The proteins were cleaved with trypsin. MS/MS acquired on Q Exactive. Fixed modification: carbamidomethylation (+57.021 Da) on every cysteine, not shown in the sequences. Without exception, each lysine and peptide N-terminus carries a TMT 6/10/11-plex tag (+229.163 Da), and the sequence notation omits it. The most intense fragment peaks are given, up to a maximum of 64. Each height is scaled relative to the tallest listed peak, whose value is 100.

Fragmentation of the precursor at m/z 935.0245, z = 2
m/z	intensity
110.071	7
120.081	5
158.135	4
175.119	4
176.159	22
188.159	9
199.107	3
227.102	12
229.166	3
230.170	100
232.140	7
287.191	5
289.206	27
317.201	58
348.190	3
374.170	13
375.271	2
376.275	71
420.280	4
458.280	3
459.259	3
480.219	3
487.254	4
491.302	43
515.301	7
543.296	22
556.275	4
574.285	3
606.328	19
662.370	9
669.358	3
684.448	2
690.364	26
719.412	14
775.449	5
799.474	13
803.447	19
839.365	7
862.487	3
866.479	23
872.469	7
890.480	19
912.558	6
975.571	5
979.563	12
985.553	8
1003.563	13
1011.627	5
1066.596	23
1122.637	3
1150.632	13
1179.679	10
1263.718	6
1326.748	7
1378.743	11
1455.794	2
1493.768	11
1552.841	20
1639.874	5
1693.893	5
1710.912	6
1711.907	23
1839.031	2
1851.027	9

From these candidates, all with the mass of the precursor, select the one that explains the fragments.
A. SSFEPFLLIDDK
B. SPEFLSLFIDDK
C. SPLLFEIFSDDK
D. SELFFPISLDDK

Select B (SPEFLSLFIDDK). Matched b and y ions by option: 10 for A, 21 for B, 9 for C and 10 for D.

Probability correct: 99%
Peak assignments: immonium F 120.081; int. PE-CO 199.107; int. PE 227.102; tag ion 230.170; a1+ 289.206; b1+ 317.201; int. FLS 348.190; int. PEF 374.170; y1+ 376.275; int. PEFL 487.254; y2+ 491.302; a3+ 515.301; b3+ 543.296; int. PEFLS 574.285; y3+ 606.328; a4+ 662.370; b4+ 690.364; y4+ 719.412; a5+ 775.449; b5+ 803.447; a6+ 862.487; y5+ 866.479; b6-H2O+ 872.469; b6+ 890.480; a7+ 975.571; y6+ 979.563; b7-H2O+ 985.553; b7+ 1003.563; y7+ 1066.596; a8+ 1122.637; b8+ 1150.632; y8+ 1179.679; b9+ 1263.718; y9+ 1326.748; b10+ 1378.743; y10+ 1455.794; b11+ 1493.768; y11+ 1552.841